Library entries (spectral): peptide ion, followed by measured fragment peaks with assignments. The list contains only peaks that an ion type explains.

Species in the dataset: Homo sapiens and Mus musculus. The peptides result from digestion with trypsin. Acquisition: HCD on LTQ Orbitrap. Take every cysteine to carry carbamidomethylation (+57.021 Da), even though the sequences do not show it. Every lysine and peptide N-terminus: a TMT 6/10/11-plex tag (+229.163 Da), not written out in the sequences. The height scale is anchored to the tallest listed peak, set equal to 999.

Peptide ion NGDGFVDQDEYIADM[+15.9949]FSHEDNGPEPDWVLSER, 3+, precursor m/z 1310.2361
- 110.071 | 314 H immonium
- 120.081 | 102 F immonium
- 136.075 | 343 Y immonium
- 159.091 | 88 W immonium
- 175.119 | 319 y1
- 197.103 | 66 int(SH-28)
- 213.086 | 88 int(PD)
- 217.081 | 53 int(SE)
- 225.098 | 201 int(SH)
- 227.102 | 56 int(PE)
- 230.170 | 321 cleaved tag
- 239.113 | 63 int(HE-28)
- 244.092 | 176 int(DQ)
- 245.076 | 101 int(DE)
- 249.098 | 52 int(HE-18)
- 267.108 | 116 int(HE)
- 286.154 | 55 int(WV)
- 300.155 | 58 int(IAD)
- 304.162 | 53 y2
- 316.218 | 54 a1
- 344.213 | 173 b1
- 354.140 | 84 int(SHE)
- 359.119 | 152 int(DQD)
- 374.167 | 66 y3-17
- 391.193 | 159 y3
- 399.165 | 170 int(PDW)
- 401.234 | 77 b2
- 487.250 | 49 y4-17
- 488.161 | 52 int(DQDE)
- 498.234 | 90 int(PDWV)
- 504.276 | 168 y4
- 516.261 | 687 b3
- 573.282 | 229 b4
- 603.344 | 103 y5
- 692.355 | 297 a5
- 720.350 | 669 b5
- 789.423 | 999 y6
- 819.418 | 646 b6
- 917.422 | 53 b7-17
- 934.444 | 622 b7
- 1001.503 | 555 y8
- 1062.503 | 173 b8
- 1160.503 | 50 b9-17
- 1177.529 | 369 b9
- 1227.596 | 151 y10
- 1266.609 | 60 y11-18
- 1278.575 | 77 a10
- 1284.617 | 670 y11
- 1289.548 | 54 b10-17
- 1306.571 | 382 b10
- 1441.640 | 63 a11
- 1469.633 | 173 b11
- 1768.778 | 50 b14
Match confidence: 95%

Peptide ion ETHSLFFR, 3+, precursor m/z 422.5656
- 110.071 | 999 H immonium
- 112.087 | 27 R-17 immonium
- 120.081 | 482 F immonium
- 158.092 | 150 y1-17
- 173.128 | 186 int(SL-28)
- 175.119 | 383 y1
- 201.123 | 112 int(SL)
- 211.119 | 36 int(TH-28)
- 225.098 | 24 int(HS)
- 230.170 | 222 cleaved tag
- 233.165 | 63 int(LF-28)
- 239.114 | 37 int(TH)
- 261.159 | 46 int(LF)
- 267.149 | 223 int(FF-28)
- 290.159 | 25 b3-18^2
- 295.144 | 60 int(FF)
- 299.164 | 138 b3^2
- 305.161 | 283 y2-17
- 322.187 | 131 y2
- 331.218 | 194 a1
- 333.674 | 108 b4-18^2
- 342.679 | 93 b4^2
- 348.191 | 43 int(SLF)
- 359.213 | 596 b1
- 394.713 | 27 y6-18^2
- 432.266 | 266 a2
- 442.250 | 175 b2-18
- 452.229 | 110 y3-17
- 460.261 | 565 b2
- 469.255 | 317 y3
- 569.324 | 43 a3
- 582.339 | 201 y4
- 597.319 | 47 b3
- 651.359 | 39 y5-18
- 666.340 | 25 b4-18
- 669.371 | 339 y5
- 684.351 | 22 b4
Match confidence: 99%